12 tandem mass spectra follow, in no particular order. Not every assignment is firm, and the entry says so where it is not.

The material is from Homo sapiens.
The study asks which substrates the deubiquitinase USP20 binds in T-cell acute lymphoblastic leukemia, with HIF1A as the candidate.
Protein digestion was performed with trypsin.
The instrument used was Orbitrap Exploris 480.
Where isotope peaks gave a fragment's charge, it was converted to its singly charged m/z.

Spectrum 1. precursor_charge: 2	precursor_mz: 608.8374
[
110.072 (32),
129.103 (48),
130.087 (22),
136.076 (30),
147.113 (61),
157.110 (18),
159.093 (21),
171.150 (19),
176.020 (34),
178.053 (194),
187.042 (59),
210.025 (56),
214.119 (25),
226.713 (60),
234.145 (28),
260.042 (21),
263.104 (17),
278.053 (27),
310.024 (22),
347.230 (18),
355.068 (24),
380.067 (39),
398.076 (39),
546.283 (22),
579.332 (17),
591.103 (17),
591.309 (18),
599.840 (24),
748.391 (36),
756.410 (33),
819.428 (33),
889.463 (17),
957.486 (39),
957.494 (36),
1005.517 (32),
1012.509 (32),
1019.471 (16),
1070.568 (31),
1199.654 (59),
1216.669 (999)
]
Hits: {"RPYEPINSIK": "75%"}
Matched peaks: 147.113 y1 +K | 347.230 y3 +SI | 756.410 b6 | 957.486 b8 +NS | 1070.568 b9 +I | 129.103 y1-H2O | 130.087 y1-NH3 | 599.840 parent-H2O++ | 1216.669 parent | 136.076 immonium Y

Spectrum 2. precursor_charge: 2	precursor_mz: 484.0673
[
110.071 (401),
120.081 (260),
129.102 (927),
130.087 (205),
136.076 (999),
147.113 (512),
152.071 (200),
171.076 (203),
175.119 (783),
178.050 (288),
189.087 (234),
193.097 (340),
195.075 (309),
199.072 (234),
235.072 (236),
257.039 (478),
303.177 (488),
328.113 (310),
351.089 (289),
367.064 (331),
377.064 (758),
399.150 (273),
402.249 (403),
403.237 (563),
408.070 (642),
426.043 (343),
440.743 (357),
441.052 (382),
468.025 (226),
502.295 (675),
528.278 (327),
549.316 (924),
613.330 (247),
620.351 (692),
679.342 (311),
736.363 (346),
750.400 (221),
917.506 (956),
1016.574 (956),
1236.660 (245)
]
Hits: not identified

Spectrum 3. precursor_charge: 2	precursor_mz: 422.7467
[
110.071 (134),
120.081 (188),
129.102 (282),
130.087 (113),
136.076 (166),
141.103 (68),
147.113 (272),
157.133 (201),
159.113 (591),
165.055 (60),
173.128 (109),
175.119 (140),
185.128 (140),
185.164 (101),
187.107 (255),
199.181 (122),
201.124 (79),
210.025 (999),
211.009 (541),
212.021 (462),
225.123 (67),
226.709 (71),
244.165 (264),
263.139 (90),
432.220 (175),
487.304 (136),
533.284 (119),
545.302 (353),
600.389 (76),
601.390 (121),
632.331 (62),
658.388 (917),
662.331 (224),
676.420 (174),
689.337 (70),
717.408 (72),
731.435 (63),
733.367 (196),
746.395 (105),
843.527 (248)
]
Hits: {"SVLLQER": "70%"}
Matched peaks: 175.119 y1 +R | 432.220 y3 +QE | 545.302 y4 +L | 658.388 y5 +L | 187.107 b2 +SV | 159.113 a2

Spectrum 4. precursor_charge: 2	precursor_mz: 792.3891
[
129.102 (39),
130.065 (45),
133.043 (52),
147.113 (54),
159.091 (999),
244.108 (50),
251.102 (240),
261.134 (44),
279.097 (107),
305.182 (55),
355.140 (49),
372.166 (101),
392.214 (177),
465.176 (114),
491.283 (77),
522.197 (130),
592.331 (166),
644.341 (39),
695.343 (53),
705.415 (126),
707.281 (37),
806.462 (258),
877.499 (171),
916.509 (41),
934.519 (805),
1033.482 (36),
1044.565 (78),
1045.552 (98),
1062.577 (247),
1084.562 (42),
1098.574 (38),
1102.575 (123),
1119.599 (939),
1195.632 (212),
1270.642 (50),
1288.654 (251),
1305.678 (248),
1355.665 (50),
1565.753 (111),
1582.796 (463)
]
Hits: {"DLC[+57.0215]PHLDSIGEVTK": "90%"}
Modified residues: carbamidomethylation on C3
Molecular formula: C67H110N18O24S
Calculated monoisotopic mass: 1582.7661 Da
Precursor mass error: -1.6 ppm
Taxon: Homo sapiens
Matched peaks: 147.113 y1 +K | 1098.574 y10 | 1195.632 y11 +P | 1355.665 y12 +C[+57.0215] | 129.102 y1-H2O | 1033.482 b9-H2O | 133.043 immonium C(cam)

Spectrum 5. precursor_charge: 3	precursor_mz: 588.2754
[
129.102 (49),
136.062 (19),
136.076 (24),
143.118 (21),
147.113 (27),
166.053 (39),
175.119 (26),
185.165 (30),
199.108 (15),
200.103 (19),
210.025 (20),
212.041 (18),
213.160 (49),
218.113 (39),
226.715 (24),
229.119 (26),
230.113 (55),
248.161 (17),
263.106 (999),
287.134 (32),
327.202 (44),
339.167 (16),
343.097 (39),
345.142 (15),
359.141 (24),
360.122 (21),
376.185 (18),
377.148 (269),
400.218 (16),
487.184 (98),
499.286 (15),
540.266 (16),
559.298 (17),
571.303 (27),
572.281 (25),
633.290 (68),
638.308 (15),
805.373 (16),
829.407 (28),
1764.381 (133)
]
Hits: {"KPDYEPVENTDEAQK": "90%"}
Modified residues: none
Molecular formula: C75H115N19O30
Calculated monoisotopic mass: 1761.8057 Da
Precursor mass error: -0.8 ppm
Taxon: Homo sapiens
Matched peaks: 147.113 y1 +K | 805.373 y7 | 633.290 b5 | 829.407 b7 +PV | 129.102 y1-H2O | 229.119 y4-H2O++ | 287.134 y5-NH3++ | 136.076 immonium Y

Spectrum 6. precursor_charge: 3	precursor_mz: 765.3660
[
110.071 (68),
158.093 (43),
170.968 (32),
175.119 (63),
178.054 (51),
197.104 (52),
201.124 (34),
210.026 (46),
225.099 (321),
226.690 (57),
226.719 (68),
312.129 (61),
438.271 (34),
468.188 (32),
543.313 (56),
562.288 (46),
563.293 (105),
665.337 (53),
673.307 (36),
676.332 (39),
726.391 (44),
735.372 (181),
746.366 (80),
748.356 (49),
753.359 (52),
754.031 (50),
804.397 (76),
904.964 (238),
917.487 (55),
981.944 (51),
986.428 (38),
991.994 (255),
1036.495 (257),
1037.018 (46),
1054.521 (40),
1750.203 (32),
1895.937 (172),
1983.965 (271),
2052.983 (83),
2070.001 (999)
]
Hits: {"SHSSSPQSVLWNRPQPSEDR": "90%"}
Modified residues: none
Molecular formula: C96H148N32O34
Calculated monoisotopic mass: 2293.0836 Da
Precursor mass error: -3.2 ppm
Taxon: Homo sapiens
Matched peaks: 175.119 y1 +R | 904.964 y15++ | 1895.937 y16 +S | 991.994 y17++ +S | 2070.001 y18 +S | 225.099 b2 +SH | 312.129 b3 +S | 158.093 y1-NH3 | 2052.983 y18-NH3 | 468.188 b5-H2O | 197.104 a2 | 110.071 immonium H

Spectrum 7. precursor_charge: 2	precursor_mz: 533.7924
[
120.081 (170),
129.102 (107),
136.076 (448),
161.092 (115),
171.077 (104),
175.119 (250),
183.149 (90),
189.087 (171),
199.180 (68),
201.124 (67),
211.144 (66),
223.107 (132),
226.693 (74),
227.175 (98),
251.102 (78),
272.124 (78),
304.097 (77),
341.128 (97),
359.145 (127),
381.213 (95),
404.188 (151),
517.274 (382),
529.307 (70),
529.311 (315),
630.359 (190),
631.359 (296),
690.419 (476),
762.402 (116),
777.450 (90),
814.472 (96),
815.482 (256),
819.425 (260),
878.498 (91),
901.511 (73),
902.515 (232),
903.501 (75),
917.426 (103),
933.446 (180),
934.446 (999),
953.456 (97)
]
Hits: unidentified

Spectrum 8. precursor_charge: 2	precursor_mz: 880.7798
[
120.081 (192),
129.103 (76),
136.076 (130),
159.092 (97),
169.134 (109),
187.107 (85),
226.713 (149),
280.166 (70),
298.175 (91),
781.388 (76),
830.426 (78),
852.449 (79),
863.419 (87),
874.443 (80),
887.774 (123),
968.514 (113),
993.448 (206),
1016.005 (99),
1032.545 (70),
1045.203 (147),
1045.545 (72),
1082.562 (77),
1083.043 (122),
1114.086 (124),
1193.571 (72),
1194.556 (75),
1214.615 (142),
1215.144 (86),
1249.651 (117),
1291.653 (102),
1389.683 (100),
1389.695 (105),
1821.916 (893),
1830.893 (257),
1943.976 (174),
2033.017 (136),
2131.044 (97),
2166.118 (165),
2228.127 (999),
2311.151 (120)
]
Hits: unidentified

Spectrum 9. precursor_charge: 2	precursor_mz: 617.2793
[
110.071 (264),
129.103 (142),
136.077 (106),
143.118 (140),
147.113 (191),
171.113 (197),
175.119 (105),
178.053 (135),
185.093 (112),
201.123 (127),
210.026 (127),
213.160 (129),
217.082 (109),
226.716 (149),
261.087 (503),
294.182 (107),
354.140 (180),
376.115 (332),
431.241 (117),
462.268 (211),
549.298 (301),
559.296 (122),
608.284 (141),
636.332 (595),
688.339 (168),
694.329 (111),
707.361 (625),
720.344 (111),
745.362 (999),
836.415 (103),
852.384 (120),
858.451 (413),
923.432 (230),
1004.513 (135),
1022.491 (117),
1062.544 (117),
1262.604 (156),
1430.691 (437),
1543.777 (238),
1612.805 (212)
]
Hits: no peptide assigned

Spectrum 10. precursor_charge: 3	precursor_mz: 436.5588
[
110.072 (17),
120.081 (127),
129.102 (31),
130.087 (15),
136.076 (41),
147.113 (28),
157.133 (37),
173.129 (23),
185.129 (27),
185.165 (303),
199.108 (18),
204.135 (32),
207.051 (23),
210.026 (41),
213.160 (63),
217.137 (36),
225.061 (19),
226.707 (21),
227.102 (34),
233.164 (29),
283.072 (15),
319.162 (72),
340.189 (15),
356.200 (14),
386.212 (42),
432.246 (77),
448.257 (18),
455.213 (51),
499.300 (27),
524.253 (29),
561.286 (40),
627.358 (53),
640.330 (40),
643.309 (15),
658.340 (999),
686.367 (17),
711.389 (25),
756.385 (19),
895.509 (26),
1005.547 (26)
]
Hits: unidentified

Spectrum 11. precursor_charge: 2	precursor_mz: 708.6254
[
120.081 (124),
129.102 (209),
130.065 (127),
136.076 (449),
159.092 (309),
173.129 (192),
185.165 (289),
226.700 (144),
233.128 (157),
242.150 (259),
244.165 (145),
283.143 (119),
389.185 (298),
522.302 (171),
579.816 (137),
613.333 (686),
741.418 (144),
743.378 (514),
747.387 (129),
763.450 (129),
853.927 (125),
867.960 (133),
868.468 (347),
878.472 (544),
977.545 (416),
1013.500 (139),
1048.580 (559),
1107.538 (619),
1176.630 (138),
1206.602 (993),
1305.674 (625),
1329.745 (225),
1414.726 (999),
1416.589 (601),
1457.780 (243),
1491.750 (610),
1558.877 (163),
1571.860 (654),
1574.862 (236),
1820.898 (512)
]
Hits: no confident match

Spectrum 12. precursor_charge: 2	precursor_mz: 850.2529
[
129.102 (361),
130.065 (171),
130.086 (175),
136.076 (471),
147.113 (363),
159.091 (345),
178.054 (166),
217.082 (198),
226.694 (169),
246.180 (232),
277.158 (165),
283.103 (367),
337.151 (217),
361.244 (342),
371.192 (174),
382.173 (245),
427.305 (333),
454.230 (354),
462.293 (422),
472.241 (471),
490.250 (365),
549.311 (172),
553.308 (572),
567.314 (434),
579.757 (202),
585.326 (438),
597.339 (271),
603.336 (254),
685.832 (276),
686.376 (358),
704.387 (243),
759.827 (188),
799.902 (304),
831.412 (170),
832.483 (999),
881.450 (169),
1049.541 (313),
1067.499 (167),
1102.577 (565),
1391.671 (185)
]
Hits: unassigned